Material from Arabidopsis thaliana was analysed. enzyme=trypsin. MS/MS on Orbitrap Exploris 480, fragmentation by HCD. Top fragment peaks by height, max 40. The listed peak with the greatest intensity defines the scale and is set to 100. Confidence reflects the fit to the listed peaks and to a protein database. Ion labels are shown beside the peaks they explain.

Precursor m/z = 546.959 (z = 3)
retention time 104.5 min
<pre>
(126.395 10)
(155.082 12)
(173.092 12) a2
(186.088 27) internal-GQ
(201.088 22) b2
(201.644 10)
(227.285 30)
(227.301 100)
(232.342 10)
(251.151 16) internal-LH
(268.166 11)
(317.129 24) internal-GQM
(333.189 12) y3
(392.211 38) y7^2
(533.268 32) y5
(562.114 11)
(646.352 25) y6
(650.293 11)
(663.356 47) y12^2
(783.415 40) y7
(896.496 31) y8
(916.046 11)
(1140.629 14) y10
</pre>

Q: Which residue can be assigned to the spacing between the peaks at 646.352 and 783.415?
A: That is a gap of 137.063, so it matches histidine (H) (residue mass 137.059).

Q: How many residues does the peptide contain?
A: 15 amino acid residues.

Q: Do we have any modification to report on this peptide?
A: Nope.

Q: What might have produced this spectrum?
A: EAIGQMLLHLAEASR
How sure: 0.99
Also possible: none close